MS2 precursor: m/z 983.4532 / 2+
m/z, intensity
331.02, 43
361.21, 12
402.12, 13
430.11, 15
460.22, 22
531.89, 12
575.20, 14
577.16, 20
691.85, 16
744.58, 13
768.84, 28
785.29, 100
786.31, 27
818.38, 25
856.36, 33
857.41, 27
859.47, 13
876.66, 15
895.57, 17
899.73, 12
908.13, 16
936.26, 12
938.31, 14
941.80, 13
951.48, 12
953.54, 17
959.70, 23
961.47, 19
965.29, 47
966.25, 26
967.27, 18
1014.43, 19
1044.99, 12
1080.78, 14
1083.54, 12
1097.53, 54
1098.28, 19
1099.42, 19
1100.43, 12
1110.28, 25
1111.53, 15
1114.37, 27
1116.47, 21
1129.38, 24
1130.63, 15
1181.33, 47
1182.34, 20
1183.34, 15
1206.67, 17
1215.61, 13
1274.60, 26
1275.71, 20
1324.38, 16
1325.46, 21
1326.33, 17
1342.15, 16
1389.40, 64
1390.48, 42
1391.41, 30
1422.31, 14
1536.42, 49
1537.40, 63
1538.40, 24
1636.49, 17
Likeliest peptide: C[Carbamidomethyl]GLVFN[Deamidated]C[Carbamidomethyl]EEAPLDVDVK (very high)
Modifications: carbamidomethylation on C1, deamidation on N6 and carbamidomethylation on C7
Molecular formula: C84H132N20O30S2
Mass error: +3.0 ppm
Share of listed intensity explained: 44%
Cleavages seen: 10 of 16
Annotated peaks: b3 (331.02) | y3 (361.21) | a4 (402.12) | b4 (430.11) | y4 (460.22) | y5 (575.20) | b5 (577.16) | y13^2 (768.84) | y7 (785.29) | y7+i (786.31) | y14^2 (818.38) | y8 (856.36) | b9 (1110.28) | y10 (1114.37) | b10 (1181.33) | b10+i (1182.34) | y11 (1274.60) | y11+i (1275.71) | y12 (1389.40) | y12+i (1390.48) | y13 (1536.42)

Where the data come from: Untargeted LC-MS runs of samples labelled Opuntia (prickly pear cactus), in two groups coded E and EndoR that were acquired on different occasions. Cleaved with trypsin. Frag. method: CID. The fragment scans are low resolution (about ±0.5 m/z).